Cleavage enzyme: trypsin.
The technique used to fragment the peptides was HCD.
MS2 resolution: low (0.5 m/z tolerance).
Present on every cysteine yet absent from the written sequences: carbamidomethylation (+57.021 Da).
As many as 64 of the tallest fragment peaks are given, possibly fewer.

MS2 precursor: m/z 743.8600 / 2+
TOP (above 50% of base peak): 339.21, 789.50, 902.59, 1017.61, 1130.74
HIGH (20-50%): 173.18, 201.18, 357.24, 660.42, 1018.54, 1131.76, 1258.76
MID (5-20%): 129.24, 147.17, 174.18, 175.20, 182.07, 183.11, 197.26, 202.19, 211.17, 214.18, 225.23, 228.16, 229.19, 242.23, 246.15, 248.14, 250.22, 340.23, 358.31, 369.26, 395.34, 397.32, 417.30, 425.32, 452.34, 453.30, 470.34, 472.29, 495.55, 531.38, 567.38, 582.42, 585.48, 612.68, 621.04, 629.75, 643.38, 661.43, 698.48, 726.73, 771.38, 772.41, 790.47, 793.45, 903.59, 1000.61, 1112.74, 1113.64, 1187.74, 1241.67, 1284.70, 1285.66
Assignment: EVQLDIEENGGQR
Assignment confidence: 0.99
Theoretical neutral mass: 1485.7059 Da
Cleavages seen: 9 of 12
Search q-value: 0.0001
Protein: YbjN domain-containing protein (DR_1245, Q9RUY5)
Measured neutral mass: 1485.705 Da
Stretches of unproven order: E1-V2, G10-Q12
Explained peaks: 175.20 = y1, 201.18 = a2, 211.17 = b2-H2O, 229.19 = b2, 339.21 = b3-H2O, 357.24 = b3, 358.31 = b3 isotope, 395.34 = y7++, 417.30 = y4, 452.34 = b4-H2O, 470.34 = b4, 531.38 = y5, 567.38 = b5-H2O, 585.48 = b5, 621.04 = y11-H2O++, 643.38 = y6-NH3, 660.42 = y6, 661.43 = y6 isotope, 698.48 = b6, 771.38 = y7-H2O, 772.41 = y7-NH3, 789.50 = y7, 790.47 = y7 isotope, 902.59 = y8, 903.59 = y8 isotope, 1000.61 = y9-NH3, 1017.61 = y9, 1018.54 = y9 isotope, 1112.74 = y10-H2O, 1130.74 = y10, 1131.76 = y10 isotope, 1241.67 = y11-NH3, 1258.76 = y11, 1284.70 = a12